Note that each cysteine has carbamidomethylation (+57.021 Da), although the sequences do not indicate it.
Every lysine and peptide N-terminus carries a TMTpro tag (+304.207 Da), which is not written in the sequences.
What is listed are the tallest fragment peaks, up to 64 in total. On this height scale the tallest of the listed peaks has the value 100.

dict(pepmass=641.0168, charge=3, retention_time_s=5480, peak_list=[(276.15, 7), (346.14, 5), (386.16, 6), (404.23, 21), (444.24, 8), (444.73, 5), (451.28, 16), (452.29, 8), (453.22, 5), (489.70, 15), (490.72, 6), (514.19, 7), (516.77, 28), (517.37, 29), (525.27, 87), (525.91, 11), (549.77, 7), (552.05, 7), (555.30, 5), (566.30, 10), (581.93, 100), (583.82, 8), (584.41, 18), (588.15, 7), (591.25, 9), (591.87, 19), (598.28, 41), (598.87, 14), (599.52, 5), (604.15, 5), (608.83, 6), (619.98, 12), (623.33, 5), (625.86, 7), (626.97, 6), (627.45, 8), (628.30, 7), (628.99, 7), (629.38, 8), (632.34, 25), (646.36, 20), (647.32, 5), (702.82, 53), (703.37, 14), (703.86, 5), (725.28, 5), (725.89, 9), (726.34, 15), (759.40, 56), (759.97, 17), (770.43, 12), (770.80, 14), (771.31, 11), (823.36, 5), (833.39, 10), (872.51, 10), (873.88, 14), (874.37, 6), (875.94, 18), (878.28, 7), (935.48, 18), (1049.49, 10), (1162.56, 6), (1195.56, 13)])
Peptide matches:
  LAEACEALLELQTR (confidence 0.99)
PTMs: only the fixed ones | Formula: C76[13C]7H142N20[15N]2O27S | Calculated mass: 1920.0311 Da | Precursor error: -1.3 ppm | Backbone bonds with an ion: 7 of 13 | Protein's organism: Streptomyces formicae | Measured neutral mass: 1920.029 Da
Peak labels: 276.15 y2, 404.23 y3, 517.37 y4, 646.36 y5, 759.40 y6, 872.51 y7, 1049.49 b7, 525.27 b7²⁺, 1162.56 b8, 581.93 b8²⁺, 702.82 b10²⁺, 823.36 b12²⁺, 873.88 b13²⁺, 386.16 y3-H2O, 629.38 y5-NH3 or b9-H2O²⁺, 647.32 y5 13C

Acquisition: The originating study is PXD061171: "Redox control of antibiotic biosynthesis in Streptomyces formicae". The sample analysed here came from Streptomyces formicae. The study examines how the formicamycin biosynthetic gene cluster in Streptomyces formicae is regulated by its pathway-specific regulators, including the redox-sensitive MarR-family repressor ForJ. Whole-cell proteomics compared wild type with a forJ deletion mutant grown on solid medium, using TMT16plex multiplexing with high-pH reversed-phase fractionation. Sample conditions: material: whole-cell biomass; medium: SFM agar; time: 5 days growth. The peptides result from digestion with trypsin. Fragmentation was carried out by CID, with Orbitrap Eclipse as the instrument. The fragment scans are low resolution (about ±0.5 m/z).